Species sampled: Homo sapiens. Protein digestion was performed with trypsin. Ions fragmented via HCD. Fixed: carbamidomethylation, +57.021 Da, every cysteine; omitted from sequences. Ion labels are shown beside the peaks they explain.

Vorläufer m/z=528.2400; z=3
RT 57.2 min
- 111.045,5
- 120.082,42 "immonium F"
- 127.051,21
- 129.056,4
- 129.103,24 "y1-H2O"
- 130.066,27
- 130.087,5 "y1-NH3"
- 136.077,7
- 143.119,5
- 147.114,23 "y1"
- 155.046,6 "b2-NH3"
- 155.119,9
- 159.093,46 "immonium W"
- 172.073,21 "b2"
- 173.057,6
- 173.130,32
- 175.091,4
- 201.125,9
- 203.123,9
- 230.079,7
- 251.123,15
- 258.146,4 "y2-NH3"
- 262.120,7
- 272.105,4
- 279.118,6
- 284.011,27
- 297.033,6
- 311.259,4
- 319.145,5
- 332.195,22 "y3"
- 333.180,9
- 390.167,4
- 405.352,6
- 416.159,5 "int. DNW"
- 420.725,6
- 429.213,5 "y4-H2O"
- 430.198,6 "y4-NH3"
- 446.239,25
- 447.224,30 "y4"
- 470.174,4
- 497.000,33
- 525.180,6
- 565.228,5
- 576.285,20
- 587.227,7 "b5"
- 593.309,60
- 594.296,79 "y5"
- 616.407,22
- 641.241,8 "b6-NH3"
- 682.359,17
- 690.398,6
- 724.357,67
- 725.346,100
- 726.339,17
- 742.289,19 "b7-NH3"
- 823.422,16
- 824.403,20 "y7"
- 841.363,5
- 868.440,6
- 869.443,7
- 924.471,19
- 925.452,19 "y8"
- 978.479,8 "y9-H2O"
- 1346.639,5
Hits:
* GNDNWATVMFN[Deamidated]GQK 75%
* GNDN[Deamidated]WATVMFNGQK 10%
* GNDNWATVMFNGQ[Deamidated]K 5%
Positional isomers that this scan does not fully resolve.
Taxon: Homo sapiens
Neutral mass: 1581.698 Da